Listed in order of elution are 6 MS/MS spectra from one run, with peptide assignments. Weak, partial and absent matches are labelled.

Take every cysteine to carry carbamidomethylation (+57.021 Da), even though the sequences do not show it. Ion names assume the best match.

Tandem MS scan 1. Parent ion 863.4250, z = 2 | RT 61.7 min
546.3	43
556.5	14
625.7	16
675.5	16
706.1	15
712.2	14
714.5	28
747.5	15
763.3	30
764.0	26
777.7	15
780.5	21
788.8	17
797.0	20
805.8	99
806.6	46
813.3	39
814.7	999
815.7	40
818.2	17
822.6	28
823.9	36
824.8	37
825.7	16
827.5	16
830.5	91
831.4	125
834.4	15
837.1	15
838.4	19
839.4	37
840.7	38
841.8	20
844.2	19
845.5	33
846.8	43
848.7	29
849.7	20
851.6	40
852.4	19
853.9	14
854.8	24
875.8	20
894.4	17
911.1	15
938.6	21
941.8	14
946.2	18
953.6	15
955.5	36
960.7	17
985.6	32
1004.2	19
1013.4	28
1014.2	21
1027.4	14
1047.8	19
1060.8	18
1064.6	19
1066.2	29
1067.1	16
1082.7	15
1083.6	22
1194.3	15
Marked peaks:
* 546.3 = y5
* 955.5 = y8
* 1083.6 = y9
* 985.6 = y9-H3PO4
* 714.5 = y13-H3PO4^2+
* 814.7 = prec-H3PO4^2+
Top candidate: TVTNNLKS(ph)LEAQAEK (0.90) or TVT(ph)NNLKSLEAQAEK (0.10)
The peaks do not settle the modification site.
Mods: phosphorylation on S8
Chemical formula: C69H121N20O29P
Matched intensity: 43%
Protein match: Tropomyosin alpha-1 chain (Tpm1, P58771)
Residues: 199-213

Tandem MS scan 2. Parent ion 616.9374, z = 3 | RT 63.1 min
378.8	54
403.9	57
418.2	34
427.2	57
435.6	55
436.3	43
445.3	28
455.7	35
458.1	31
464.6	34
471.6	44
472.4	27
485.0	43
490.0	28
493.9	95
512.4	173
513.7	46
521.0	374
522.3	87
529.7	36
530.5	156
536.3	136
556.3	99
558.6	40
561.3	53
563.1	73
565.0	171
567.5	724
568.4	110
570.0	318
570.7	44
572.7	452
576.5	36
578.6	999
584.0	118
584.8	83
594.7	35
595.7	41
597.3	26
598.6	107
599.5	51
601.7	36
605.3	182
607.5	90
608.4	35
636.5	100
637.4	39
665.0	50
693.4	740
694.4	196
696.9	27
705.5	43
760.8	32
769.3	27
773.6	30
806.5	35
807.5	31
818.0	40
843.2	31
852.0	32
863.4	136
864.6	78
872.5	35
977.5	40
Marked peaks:
* 521.0 = y4
* 636.5 = y5
* 693.4 = y6
* 806.5 = y7
* 863.4 = y8
* 977.5 = y9
* 705.5 = y12^2+
* 493.9 = b8^2+
* 578.6 = b10^2+
* 607.5 = b11^2+
* 529.7 = b10-H3PO4^2+
* 570.0 = b10-H2O^2+
* 584.8 = prec-H3PO4^3+
* 637.4 = y5 13C
* 694.4 = y6 13C
* 864.6 = y8 13C
Top candidate: GS(ph)SQREFNGLGDCLTK (0.55) or GSS(ph)QREFNGLGDCLTK (0.40)
The peaks do not settle the modification site.
Protein match: ADP/ATP translocase 1 (Slc25a4, P48962)
Residues: 148-163

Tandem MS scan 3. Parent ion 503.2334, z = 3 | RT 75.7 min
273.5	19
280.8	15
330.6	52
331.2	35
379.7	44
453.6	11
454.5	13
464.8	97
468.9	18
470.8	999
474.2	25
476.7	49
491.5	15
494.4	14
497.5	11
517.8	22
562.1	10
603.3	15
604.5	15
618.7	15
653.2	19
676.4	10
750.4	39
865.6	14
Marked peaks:
* 474.2 = y3
* 750.4 = y5
* 379.7 = b5^2+
* 517.8 = b7^2+
* 330.6 = b5-H3PO4^2+
* 470.8 = prec-H3PO4^3+
Top candidate: RRYS(ph)DFEWLR (0.98)
Mods: phosphorylation on S4
Chemical formula: C65H95N20O20P
Matched intensity: 75%
Protein match: Sorting nexin-3 (Snx3, O70492)
Residues: 69-78

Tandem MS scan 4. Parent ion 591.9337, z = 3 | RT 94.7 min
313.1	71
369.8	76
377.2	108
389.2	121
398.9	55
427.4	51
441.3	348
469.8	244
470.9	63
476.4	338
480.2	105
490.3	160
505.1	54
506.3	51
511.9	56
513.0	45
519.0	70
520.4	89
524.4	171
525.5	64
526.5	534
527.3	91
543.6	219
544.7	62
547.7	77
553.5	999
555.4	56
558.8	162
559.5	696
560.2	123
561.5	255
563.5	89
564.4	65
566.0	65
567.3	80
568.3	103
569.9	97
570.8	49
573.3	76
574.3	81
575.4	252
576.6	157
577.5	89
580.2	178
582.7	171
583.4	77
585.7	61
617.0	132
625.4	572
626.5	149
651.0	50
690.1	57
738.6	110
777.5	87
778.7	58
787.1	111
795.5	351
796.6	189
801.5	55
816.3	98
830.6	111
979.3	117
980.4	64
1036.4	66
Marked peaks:
* 377.2 = y3
* 524.4 = y4
* 625.4 = y5
* 738.6 = y6
* 369.8 = y6^2+
* 795.5 = y7
* 480.2 = y8^2+
* 816.3 = b5
* 979.3 = b6
* 490.3 = b6^2+
* 1036.4 = b7
* 519.0 = b7^2+
* 575.4 = b8^2+
* 441.3 = b6-H3PO4^2+
* 469.8 = b7-H3PO4^2+
* 526.5 = b8-H3PO4^2+
* 617.0 = b9-H2O^2+
* 559.5 = prec-H3PO4^3+
* 525.5 = y4 13C
* 626.5 = y5 13C
* 796.6 = y7 13C
* 980.4 = b6 13C
Top candidate: YRWT(ph)EYGLTFTEK (0.95)
Mods: phosphorylation on T4
Chemical formula: C80H113N18O26P
Matched intensity: 48%
Protein match: Non-selective voltage-gated ion channel VDAC1 (Vdac1, Q60932)
Residues: 75-87

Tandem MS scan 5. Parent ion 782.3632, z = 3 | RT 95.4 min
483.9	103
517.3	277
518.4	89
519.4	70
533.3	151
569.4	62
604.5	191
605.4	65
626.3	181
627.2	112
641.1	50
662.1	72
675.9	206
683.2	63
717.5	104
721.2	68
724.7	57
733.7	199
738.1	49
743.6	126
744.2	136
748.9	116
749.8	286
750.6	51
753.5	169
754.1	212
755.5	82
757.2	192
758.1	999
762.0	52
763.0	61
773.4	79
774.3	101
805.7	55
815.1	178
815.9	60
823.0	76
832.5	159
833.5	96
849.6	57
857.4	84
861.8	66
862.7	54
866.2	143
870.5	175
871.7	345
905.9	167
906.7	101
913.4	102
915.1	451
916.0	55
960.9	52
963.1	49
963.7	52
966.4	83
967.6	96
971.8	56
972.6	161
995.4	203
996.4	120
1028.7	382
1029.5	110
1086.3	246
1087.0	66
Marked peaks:
* 517.3 = y4
* 604.5 = y5
* 717.5 = y6
* 832.5 = y7
* 995.4 = y8
* 641.1 = y11^2+
* 966.4 = b10
* 483.9 = b10^2+
* 533.3 = b11^2+
* 675.9 = b14^2+
* 815.1 = b16^2+
* 871.7 = b17^2+
* 915.1 = b18^2+
* 1028.7 = b20^2+
* 866.2 = b18-H3PO4^2+
* 626.3 = b13^2+ or b7-NH3
* 1086.3 = b21^2+ or y21-H2O^2+
* 749.8 = prec-H3PO4^3+
* 518.4 = y4 13C
* 833.5 = y7 13C
* 996.4 = y8 13C
Top candidate: RGTGGVDT(ph)AAVADVYDISNIDR (0.60) or RGT(ph)GGVDTAAVADVYDISNIDR (0.35)
The peaks do not settle the modification site.
Protein match: Creatine kinase S-type, mitochondrial (Ckmt2, Q6P8J7)
Residues: 354-375

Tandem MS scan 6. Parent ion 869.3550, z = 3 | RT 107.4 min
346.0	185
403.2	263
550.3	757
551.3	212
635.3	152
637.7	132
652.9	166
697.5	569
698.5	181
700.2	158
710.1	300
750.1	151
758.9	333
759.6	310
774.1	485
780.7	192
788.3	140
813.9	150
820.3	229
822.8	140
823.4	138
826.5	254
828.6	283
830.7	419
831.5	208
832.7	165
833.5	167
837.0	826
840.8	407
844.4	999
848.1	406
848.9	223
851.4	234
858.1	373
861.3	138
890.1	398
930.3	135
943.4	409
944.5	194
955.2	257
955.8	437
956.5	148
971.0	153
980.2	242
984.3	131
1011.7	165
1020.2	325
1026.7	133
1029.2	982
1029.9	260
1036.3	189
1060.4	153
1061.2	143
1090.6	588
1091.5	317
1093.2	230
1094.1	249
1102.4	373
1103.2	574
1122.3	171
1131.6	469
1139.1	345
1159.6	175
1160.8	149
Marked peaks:
* 403.2 = y5
* 550.3 = y6
* 697.5 = y7
* 828.6 = y8
* 943.4 = y9
* 1090.6 = y10
* 774.1 = y14^2+
* 861.3 = y16^2+
* 1026.7 = y19^2+
* 1060.4 = b11
* 758.9 = b15^2+
* 890.1 = b17^2+
* 955.8 = b18^2+
* 1029.2 = b19^2+
* 1102.4 = b20^2+
* 1159.6 = b22^2+
* 788.3 = b9-H3PO4
* 710.1 = b15-H3PO4^2+
* 823.4 = b16-H2O^2+
* 980.2 = b19-H3PO4^2+
* 1020.2 = b19-H2O^2+
* 837.0 = prec-H3PO4^3+
* 551.3 = y6 13C
* 698.5 = y7 13C
* 944.5 = y9 13C
* 1091.5 = y10 13C
Top candidate: EGGSGS(ph)PSFSSPMDIFDMFFGGGGR (0.55) or EGGS(ph)GSPSFSSPMDIFDMFFGGGGR (0.15) or EGGSGSPS(ph)FSSPMDIFDMFFGGGGR (0.10) or EGGSGSPSFSS(ph)PMDIFDMFFGGGGR (0.05)
The peaks do not settle the modification site.
Protein match: DnaJ homolog subfamily A member 4 (Dnaja4, Q9JMC3)
Residues: 74-98

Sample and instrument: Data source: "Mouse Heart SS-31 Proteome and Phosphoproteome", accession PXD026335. The biological source of the sample is Mus musculus. The study asks how aging changes the heart proteome and phosphoproteome in mice, and whether the mitochondria-targeted peptide elamipretide (SS-31) reverses these changes. Hearts from young mice, old mice, and old mice treated with elamipretide for 8 weeks were analysed by label-free shotgun proteomics. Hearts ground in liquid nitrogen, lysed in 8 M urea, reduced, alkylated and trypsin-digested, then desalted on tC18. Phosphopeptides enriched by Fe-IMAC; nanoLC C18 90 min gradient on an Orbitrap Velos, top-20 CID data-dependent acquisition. Conditions of this sample: material: heart; extract: phosphopeptide enrichment (Fe-IMAC); method: LTQ Orbitrap Velos, CID ion trap MS/MS. Proteolysis was carried out with trypsin. Fragmentation was carried out by CID. Fragment tolerance: 0.5 m/z.